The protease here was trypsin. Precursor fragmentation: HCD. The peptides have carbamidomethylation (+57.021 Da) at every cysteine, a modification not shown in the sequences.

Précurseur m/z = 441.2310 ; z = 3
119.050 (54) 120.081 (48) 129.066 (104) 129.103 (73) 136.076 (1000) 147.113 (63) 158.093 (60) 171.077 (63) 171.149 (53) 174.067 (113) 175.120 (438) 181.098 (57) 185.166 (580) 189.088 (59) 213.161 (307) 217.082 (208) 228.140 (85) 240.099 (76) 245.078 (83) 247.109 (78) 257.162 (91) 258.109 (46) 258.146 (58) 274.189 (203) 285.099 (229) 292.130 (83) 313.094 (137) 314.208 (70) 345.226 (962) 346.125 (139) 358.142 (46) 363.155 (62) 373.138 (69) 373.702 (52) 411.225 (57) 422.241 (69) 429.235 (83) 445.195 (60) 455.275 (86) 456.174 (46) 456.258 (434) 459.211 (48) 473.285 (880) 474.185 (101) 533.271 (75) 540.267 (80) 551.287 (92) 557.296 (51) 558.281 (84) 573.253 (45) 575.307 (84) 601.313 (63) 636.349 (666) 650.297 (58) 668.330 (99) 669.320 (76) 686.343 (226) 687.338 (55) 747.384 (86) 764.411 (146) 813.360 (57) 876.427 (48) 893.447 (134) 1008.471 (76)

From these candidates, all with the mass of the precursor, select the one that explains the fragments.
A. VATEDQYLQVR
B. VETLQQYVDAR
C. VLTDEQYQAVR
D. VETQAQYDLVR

C; VLTDEQYQAVR.

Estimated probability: 99%
Assignments:
136.076 Imm-Y
158.093 y1-NH3
175.120 y1
185.166 a2
189.088 int. TD-CO
213.161 b2
217.082 int. TD
240.099 int. EQ-H2O
245.078 int. DE
257.162 y2-NH3
258.109 int. EQ
274.189 y2
292.130 int. QY
314.208 b3
345.226 y3
346.125 int. TDE
373.138 int. DEQ
411.225 b4-H2O
429.235 b4
455.275 y4-H2O
456.258 y4-NH3
459.211 int. LTDE
473.285 y4
474.185 int. TDEQ
540.267 b5-H2O
558.281 b5
636.349 y5
668.330 b6-H2O
669.320 b6-NH3
686.343 b6
747.384 y6-NH3
764.411 y6
876.427 y7-NH3
893.447 y7
1008.471 y8